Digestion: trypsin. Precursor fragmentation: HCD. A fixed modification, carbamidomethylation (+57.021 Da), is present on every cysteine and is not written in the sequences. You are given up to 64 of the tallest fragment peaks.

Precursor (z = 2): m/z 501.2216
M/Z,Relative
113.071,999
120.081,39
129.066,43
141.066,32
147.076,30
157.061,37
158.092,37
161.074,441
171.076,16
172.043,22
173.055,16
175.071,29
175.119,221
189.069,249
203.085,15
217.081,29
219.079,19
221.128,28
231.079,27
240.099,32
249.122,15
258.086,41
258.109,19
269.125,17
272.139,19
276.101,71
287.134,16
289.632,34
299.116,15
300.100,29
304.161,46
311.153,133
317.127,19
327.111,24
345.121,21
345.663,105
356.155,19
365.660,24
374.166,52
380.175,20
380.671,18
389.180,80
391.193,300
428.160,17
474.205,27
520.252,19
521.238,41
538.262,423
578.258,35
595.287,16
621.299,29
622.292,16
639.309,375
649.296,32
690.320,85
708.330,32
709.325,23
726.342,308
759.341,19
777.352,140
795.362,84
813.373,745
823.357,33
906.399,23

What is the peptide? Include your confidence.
{"GMSSTFSQ[+0.9840]R": "confident"}

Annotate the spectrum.
120.081 is imm(F), 147.076 is internal SS-CO, 157.061 is internal SS-H2O, 158.092 is y1-NH3, 161.074 is a2, 175.071 is internal SS, 175.119 is y1, 189.069 is b2, 217.081 is internal SQ[+0.9840], 219.079 is internal MS, 221.128 is internal TF-CO, 249.122 is internal TF, 276.101 is b3, 287.134 is y2-NH3, 304.161 is y2, 311.153 is y5-H2O(2+), 345.121 is b4-H2O, 374.166 is y3-NH3, 391.193 is y3, 520.252 is y4-H2O, 521.238 is y4-NH3, 538.262 is y4, 621.299 is y5-H2O, 639.309 is y5, 708.330 is y6-H2O, 726.342 is y6, 795.362 is y7-H2O, 813.373 is y7